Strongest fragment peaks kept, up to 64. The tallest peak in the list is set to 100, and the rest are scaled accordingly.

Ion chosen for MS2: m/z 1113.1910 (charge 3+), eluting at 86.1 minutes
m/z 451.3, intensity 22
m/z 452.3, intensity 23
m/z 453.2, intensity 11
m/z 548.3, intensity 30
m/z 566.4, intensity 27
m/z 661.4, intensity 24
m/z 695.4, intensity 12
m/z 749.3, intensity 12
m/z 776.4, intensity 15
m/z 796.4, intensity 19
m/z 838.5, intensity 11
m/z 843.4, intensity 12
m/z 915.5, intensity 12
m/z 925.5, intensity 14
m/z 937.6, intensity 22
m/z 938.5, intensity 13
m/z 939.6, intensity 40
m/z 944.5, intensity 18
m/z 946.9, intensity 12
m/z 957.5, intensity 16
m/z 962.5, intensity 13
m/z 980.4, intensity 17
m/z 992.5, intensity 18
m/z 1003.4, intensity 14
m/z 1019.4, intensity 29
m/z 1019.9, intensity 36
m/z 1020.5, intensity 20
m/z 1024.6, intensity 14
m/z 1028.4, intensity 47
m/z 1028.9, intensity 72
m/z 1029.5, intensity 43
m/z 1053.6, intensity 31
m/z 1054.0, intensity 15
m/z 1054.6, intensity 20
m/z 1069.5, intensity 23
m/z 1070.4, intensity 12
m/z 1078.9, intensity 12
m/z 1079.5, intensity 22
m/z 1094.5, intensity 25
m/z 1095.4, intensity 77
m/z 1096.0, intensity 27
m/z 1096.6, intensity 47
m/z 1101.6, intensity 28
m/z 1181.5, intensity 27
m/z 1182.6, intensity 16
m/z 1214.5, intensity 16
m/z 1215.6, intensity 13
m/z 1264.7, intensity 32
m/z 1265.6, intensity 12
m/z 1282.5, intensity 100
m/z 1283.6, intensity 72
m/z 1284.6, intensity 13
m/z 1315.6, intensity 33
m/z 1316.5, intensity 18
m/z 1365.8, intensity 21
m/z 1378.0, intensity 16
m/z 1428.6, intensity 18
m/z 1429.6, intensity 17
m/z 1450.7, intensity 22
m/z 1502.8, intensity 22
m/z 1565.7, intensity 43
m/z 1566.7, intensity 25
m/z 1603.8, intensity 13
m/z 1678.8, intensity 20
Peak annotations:
y1+ +K(+304.21)	451.3
y2+ +D	566.4
y3+ +E	695.4
y4+ +T	796.4
y5+ +E	925.5
y7+ +C(+57.02)E	1214.5
y8+ +T	1315.6
y9+ +L	1428.6
y14++	1028.9
y15++ +T	1079.5
b5+	749.3
b9+	1094.5
b10+ +S	1181.5
b11+ +T	1282.5
b13+ +PW	1565.7
b7-H2O+	962.5
b18-H2O++	1053.6
b7+ or y13++	980.4
b8-H2O+ or y14-H2O++	1019.4
b10+ isotope	1182.6
y7+ isotope	1215.6
b11+ isotope	1283.6
y8+ isotope	1316.5
y9+ isotope	1429.6
b13+ isotope	1566.7
Plausible peptides:
- (+304.21)-GTATNC(+57.02)AGGSTPWGTWLTC(+57.02)EETEDK(+304.21), probability 99%
Modifications: a TMTpro tag on the N-terminus, carbamidomethylation on C6, carbamidomethylation on C19 and a TMTpro tag on K25 | Chemical formula: C129[13C]14H219N33[15N]4O50S2 | Calculated mass: 3336.5524 Da | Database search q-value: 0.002 | Organism: Streptomyces formicae | Cleavage: one end was not made by the enzyme

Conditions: Organism(s): Streptomyces formicae. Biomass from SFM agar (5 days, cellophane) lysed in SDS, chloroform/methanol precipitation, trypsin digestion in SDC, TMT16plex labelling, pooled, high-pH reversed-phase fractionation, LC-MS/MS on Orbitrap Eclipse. The sample: material: whole-cell biomass; medium: SFM agar; time: 5 days growth. Protease used: trypsin. Spectra were recorded on Orbitrap Eclipse using CID fragmentation. Fragment tolerance: 0.5 m/z.